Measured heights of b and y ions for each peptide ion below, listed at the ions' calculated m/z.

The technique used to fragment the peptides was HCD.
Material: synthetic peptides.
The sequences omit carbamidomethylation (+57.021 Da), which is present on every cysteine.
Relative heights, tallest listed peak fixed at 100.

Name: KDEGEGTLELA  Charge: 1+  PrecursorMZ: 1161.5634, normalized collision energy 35
244.129,49[b2] 373.172,29[b3] 430.193,12[b4]
559.236,73[b5] 616.257,37[b6] 717.305,63[b7]
830.389,75[b8] 959.432,100[b9] 1072.516,74[b10]

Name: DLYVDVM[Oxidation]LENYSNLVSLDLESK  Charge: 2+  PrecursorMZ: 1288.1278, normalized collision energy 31
147.113,3[y1] 229.118,46[b2] 234.145,29[y2]
363.187,17[y3] 392.182,57[b3] 476.271,24[y4]
491.250,14[b4] 591.298,47[y5] 606.277,29[b5]
704.383,16[y6] 705.345,16[b6] 791.415,100[y7]
852.381,13[b7] 890.483,30[y8] 965.465,5[b8]
1003.567,13[y9] 1117.610,15[y10] 1204.642,32[y11]
1367.705,19[y12] 1371.614,6[b11] 1481.748,20[y13]
1610.791,17[y14] 1685.773,3[b14] 1723.875,12[y15]
1870.910,8[y16] 1871.873,2[b16]

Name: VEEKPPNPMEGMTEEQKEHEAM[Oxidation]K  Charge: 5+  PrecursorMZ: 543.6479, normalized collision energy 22
229.118,62[b2] 397.706,18[b7++] 446.232,5[b8++]
459.210,16[y11+++] 508.745,10[y8++] 521.897,14[y13+++]
564.912,5[y14+++] 573.266,12[y9++] 604.784,26[b11++]
637.788,26[y10++] 640.943,100[y16+++] 670.305,3[b12++]
688.312,50[y11++] 743.659,45[y19+++] 753.832,9[y12++]
782.343,41[y13++] 786.357,5[y20+++] 794.404,14[b7]
846.864,64[y14++] 912.384,3[y15++] 960.910,3[y16++]

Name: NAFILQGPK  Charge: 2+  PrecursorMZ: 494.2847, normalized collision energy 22
147.113,1[y1] 186.087,53[b2] 244.166,2[y2]
301.187,10[y3] 328.211,2[y6++] 333.156,40[b3]
401.745,12[y7++] 429.246,8[y4] 437.263,5[y8++]
446.240,8[b4] 542.330,39[y5] 559.324,3[b5]
655.414,59[y6] 687.382,1[b6] 744.404,1[b7]
802.482,100[y7] 873.519,5[y8]

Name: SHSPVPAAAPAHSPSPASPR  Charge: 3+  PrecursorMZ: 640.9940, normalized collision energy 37
175.119,3[y1] 225.098,100[b2] 264.150,1[y5++]
272.172,4[y2] 312.130,33[b3] 338.674,2[b7++]
359.204,1[y3] 374.193,2[b8++] 409.711,1[b9++]
468.238,5[y9++] 508.251,6[b5] 527.294,8[y5]
552.283,11[y11++] 562.286,1[b12++] 587.802,5[y12++]
614.326,3[y6] 623.320,4[y13++] 658.839,2[y14++]
676.341,2[b7] 707.365,31[y15++] 711.378,54[y7]
747.378,4[b8] 756.900,1[y16++] 798.410,33[y8]
818.416,5[b9] 848.942,1[y18++] 935.469,10[y9]
986.505,4[b11] 1006.506,6[y10] 1103.559,37[y11]
1174.596,7[y12] 1245.633,3[y13] 1316.671,2[y14]
1413.723,12[y15] 1512.792,1[y16]

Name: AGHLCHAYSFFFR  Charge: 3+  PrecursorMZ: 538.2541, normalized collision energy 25
129.066,3[b2] 175.119,5[y1] 266.125,20[b3]
308.666,1[y4++] 322.187,5[y2] 338.653,67[b6++]
352.182,2[y5++] 374.171,100[b7++] 379.209,7[b4]
433.713,4[y6++] 455.703,42[b8++] 469.256,21[y3]
499.219,22[b9++] 539.240,17[b5] 572.753,4[b10++]
616.324,33[y4] 617.777,28[y9++] 646.287,4[b11++]
674.319,44[y10++] 676.298,25[b6] 703.356,99[y5]
742.848,15[y11++] 747.336,18[b7] 771.359,6[y12++]
866.420,86[y6] 910.399,1[b8] 937.457,32[y7]
997.431,1[b9] 1074.516,3[y8]

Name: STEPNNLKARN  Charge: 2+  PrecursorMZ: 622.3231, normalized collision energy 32
189.087,12[b2] 358.214,5[y6++] 360.199,15[y3]
463.762,100[y8++] 488.294,18[y4] 528.283,8[y9++]
601.378,11[y5] 715.421,13[y6] 829.464,15[y7]
926.517,84[y8]

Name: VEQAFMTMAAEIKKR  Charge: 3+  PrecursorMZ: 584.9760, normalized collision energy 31
175.119,33[y1] 229.118,100[b2] 272.700,4[y4++]
303.214,15[y2] 337.221,2[y5++] 357.177,36[b3]
372.740,7[y6++] 408.259,14[y7++] 428.214,12[b4]
431.309,19[y3] 473.779,26[y8++] 524.303,72[y9++]
544.393,20[y4] 575.282,2[b5] 589.823,81[y10++]
663.357,82[y11++] 673.436,22[y5] 698.876,90[y12++]
744.473,41[y6] 762.905,73[y13++] 807.371,1[b7]
815.510,47[y7] 827.426,31[y14++] 946.550,29[y8]
1047.598,38[y9] 1178.638,18[y10] 1325.707,10[y11]
1396.744,3[y12]

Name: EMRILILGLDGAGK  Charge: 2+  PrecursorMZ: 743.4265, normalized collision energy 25
147.113,18[y1] 204.134,39[y2] 275.171,9[y3]
332.193,66[y4] 417.191,8[b3] 447.220,17[y5]
463.778,2[b8++] 530.276,2[b4] 560.304,5[y6]
606.344,6[b11++] 613.385,1[y12++] 617.325,26[y7]
643.360,11[b5] 678.905,100[y13++] 730.409,24[y8]
756.444,25[b6] 843.493,10[y9] 869.528,24[b7]
926.549,8[b8] 956.578,4[y10] 1039.633,13[b9]
1069.662,7[y11] 1154.660,45[b10] 1211.682,7[b11]
1282.719,21[b12] 1339.740,11[b13]

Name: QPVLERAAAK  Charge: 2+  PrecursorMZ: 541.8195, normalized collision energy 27
147.113,75[y1] 218.150,32[y2] 226.119,8[b2]
325.187,7[b3] 360.224,10[y4] 379.730,16[y7++]
429.264,25[y8++] 468.767,100[b9++] 477.790,44[y9++]
516.325,28[y5] 645.368,34[y6] 758.452,31[y7]
857.520,47[y8] 936.526,14[b9]

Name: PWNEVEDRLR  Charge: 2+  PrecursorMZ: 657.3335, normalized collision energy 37
175.119,100[y1] 284.139,98[b2] 288.203,45[y2]
398.182,50[b3] 444.304,89[y3] 515.767,32[y8++]
527.225,44[b4] 559.331,16[y4] 608.807,99[y9++]
688.374,13[y5] 787.442,27[y6] 870.363,18[b7]
916.485,13[y7] 1026.464,22[b8] 1030.528,30[y8]
1216.607,12[y9]